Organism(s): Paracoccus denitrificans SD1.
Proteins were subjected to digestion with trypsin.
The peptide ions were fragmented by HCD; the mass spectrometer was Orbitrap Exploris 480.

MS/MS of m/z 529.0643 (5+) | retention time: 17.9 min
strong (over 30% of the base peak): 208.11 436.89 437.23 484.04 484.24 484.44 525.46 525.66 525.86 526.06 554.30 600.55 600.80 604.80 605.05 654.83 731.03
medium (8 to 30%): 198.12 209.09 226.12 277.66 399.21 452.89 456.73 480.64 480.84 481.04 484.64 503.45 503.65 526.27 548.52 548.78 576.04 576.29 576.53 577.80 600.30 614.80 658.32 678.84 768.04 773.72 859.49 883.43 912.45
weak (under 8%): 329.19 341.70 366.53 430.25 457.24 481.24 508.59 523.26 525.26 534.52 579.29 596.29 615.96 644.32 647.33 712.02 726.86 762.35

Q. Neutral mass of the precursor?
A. Applying (m/z − 1.00728) × 5 yields 2640.285 Da.

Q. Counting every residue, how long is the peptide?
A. Residue count: 26.

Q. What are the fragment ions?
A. y3 +GPR (329.19), y5 +PQ (554.30), y5^2 (277.66), y6^2 +K (341.70), y7^2 +D (399.21), y8 +D (912.45), y8^2 (456.73), y10^3 +GK (366.53), y11^2 +G (577.80), y13^2 +PG (654.83), y13^3 (436.89), y15^2 +GS (726.86), y17^3 +PW (579.29), y21^3 (712.02), y22^3 +G (731.03), y23^3 +Q (773.72), y24^5 +P (484.04), y25^5 +P (503.45), b2 +QP (226.12), b2-H2O (208.11), b2-NH3 (209.09), b12-H2O^2 (614.80), b13-H2O^2 (658.32), a2 (198.12), precursor-H2O^5 (525.46), precursor-NH3^5 (525.66), y13^3 13C (437.23), y24^5 13C (484.24), y24^5 13C2 (484.44), y24^5 13C3 (484.64), y25^5 13C (503.65), precursor-NH3^5 13C (525.86), precursor-NH3^5 13C2 (526.06), precursor-NH3^5 13C3 (526.27)

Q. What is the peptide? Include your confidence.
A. QPPQGGGQRPWGSPGGGKDDKPQGPR
Posterior probability: 99%